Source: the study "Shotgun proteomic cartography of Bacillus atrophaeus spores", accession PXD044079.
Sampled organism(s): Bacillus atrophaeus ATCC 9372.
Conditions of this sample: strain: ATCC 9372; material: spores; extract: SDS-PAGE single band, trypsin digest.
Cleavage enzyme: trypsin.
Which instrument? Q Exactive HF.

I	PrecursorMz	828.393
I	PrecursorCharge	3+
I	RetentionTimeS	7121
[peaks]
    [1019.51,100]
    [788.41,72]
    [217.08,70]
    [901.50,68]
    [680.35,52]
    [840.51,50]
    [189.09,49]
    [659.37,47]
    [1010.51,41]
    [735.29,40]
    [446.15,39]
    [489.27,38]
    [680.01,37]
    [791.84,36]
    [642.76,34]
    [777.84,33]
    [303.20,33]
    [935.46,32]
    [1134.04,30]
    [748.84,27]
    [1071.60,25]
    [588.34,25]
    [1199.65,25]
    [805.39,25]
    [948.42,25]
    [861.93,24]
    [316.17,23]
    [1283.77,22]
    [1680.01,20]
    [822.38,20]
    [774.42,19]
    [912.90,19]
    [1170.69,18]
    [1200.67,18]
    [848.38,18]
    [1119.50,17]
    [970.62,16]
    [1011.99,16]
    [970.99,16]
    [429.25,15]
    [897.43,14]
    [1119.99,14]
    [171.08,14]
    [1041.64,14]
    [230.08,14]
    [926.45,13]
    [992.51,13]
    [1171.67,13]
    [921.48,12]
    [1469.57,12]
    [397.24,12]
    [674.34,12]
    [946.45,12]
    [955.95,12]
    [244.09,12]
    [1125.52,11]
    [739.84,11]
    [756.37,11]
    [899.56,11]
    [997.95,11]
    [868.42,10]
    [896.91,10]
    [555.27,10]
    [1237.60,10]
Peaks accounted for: 189.09 a2, 217.08 b2, 230.08 internal ND, 244.09 internal EN, 303.20 y3, 316.17 internal PAF, 446.15 b4, 489.27 y5, 588.34 y6, 659.37 y7, 739.84 y16-H2O 2+, 748.84 y16 2+, 756.37 y23 3+, 788.41 y8, 805.39 y17 2+, 822.38 parent-H2O 3+, 861.93 y18 2+, 901.50 y9, 935.46 y19 2+, 970.99 y20 2+, 1010.51 y21-H2O 2+, 1019.51 y21 2+, 1071.60 y11, 1125.52 y23-NH3 2+, 1134.04 y23 2+, 1199.65 y13, 1469.57 b15
Match: SENDPAFILGSDGAGIIEAVGEGVK with a calcium ion in place of two protons (+37.947 Da) (unlocalised) [strong, 90%]
Source protein: Oxidoreductase (BATR1942_07305, A0ABN3Z8R7); Protein positions: 51-75; Protein's organism: Bacillus atrophaeus